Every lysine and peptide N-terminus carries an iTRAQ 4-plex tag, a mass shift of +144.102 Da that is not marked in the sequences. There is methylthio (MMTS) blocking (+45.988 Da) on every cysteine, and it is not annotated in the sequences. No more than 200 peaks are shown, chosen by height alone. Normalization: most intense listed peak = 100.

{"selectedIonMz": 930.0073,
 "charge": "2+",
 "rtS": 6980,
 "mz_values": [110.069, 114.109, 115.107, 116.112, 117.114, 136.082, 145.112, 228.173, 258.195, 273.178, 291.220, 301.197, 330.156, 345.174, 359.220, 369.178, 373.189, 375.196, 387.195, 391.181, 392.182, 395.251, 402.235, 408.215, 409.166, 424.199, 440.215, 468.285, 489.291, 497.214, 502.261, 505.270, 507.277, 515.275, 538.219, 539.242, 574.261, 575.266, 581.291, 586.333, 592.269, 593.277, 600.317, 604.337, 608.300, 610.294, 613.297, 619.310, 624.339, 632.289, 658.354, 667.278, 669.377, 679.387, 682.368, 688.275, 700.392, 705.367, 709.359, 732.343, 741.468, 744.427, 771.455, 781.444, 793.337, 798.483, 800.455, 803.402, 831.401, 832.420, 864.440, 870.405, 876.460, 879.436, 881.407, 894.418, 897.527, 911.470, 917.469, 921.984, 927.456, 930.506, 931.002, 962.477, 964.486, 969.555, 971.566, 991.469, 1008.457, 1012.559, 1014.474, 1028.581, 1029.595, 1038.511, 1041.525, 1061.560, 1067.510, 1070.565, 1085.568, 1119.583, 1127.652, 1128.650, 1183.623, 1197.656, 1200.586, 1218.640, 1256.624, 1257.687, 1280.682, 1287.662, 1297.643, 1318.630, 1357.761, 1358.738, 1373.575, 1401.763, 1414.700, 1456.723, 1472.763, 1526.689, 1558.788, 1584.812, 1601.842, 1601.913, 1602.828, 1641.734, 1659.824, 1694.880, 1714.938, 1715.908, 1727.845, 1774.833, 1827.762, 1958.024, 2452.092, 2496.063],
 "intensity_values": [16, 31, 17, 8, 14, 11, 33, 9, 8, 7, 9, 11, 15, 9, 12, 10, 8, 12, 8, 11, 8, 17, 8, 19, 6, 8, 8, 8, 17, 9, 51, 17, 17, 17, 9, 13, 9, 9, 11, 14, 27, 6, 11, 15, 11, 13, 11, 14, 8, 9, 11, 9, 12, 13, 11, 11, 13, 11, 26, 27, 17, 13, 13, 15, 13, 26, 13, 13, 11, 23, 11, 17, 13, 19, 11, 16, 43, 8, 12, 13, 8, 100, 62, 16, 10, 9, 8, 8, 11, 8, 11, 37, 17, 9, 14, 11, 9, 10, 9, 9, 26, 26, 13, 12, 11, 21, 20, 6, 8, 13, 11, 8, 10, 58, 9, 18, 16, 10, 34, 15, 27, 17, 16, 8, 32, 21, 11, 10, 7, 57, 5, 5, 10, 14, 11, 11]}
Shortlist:
#1 IEDTEVMVGFFKR: 99%
Mods: only the fixed ones | Theoretical neutral mass: 1857.9902 Da | Error: +5.3 ppm | Cleavages seen: 7 of 12 | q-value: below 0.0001 | Precursor neutral mass: 1858.000 Da
Ions assigned: 114.109 [reporter], 115.107 [reporter], 116.112 [reporter], 117.114 [reporter], 258.195 [b1], 502.261 [b3], 679.387 [y10²⁺], 732.343 [b5], 781.444 [y5-NH3], 798.483 [y5], 897.527 [y6], 962.477 [b7], 1028.581 [y7], 1127.652 [y8], 1128.650 [y8 M+1], 1357.761 [y10], 1472.763 [y11], 1584.812 [y12-NH3], 1601.842 [y12]

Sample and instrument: Sample origin: Acidithiobacillus ferrooxidans ATCC 53993. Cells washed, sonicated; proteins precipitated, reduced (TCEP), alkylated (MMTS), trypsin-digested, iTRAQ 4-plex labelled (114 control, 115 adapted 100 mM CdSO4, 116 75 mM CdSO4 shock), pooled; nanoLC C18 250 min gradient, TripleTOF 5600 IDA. Conditions of this sample: strain: ATCC 53993; material: cells; itraq mix: control (114), adapted to 100 mM CdSO4 (115), 60 min shock in 75 mM CdSO4 (116). The peptides come from proteins digested with trypsin. Instrument used: TripleTOF 5600.